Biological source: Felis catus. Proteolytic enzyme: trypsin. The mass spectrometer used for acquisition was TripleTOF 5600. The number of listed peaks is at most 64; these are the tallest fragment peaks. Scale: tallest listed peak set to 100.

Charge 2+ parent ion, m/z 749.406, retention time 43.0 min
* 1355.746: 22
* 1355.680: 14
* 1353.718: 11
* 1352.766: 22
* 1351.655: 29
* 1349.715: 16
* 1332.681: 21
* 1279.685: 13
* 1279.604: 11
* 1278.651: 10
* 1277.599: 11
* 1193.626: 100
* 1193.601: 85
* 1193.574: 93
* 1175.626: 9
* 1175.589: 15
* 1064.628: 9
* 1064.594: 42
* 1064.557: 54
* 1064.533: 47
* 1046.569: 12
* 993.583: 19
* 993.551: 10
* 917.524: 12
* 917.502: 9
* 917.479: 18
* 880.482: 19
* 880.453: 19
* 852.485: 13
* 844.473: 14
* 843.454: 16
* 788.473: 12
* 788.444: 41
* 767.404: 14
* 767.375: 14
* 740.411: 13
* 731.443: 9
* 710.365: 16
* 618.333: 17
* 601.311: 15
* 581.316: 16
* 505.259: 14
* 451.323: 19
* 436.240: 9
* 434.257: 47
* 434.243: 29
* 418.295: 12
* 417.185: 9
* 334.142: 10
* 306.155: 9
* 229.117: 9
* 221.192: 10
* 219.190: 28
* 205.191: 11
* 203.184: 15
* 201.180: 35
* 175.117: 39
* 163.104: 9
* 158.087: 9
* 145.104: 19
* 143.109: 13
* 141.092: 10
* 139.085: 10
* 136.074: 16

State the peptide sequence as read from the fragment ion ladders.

Precursor m/z = 749.406, charge = 2+, neutral mass = 1496.797 Da.

From the C-terminus, the y series, with water plus one proton (19.018) as its origin:
y1 175.117: +156.099 = R
y2 306.155: +131.038 = M
y4 505.259: +199.104 = maybe A + Q; order not shown
y5 618.333: +113.074 = L/I
y7 788.444: +170.111 = maybe A + V, or G + L/I; order not shown
y8 917.479: +129.035 = E
y9 1064.557: +147.078 = F
Taking the last y ion from MH+ leaves 433.25 = E with the terminal +304.21

b-ion series, N-terminus onward, starting at 1.007 (a proton):
b1 434.257: +433.250 = E with the terminal +304.21
b2 581.316: +147.059 = F
b3 710.365: +129.049 = E
b4 767.375: +57.010 = G
b6 993.551: +226.176 = a gap consistent with L/I + L/I
b7 1064.594: +71.043 = A
How far from the last b ion to MH+ minus water? 415.20 = residues left unassigned

Given the precursor mass, the b ion at 767.375 and the y ion at 618.333 break bonds that are 113.10 apart: L/I
Given the precursor mass, the b ion at 1064.594 and the y ion at 306.155 break bonds that are 128.06 apart: Q

So the match is [iTRAQ8plex]-EFEGLLAQMR, and its mass works out to 1496.796 Da. The ladders do not distinguish L from I.

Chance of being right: 99%
Identified fragments: 175.12 is y1 | 306.16 is y2 | 417.19 is y3-NH3 | 434.26 is b1 | 505.26 is y4 | 581.32 is b2 | 601.31 is y5-NH3 | 618.33 is y5 | 710.37 is b3 | 740.41 is p-H2O++ | 767.38 is b4 | 788.44 is y7 | 880.48 is b5 | 917.48 is y8 | 993.55 is b6 | 1046.57 is b7-H2O | 1064.56 is y9 | 1064.59 is b7 | 1175.63 is b8-NH3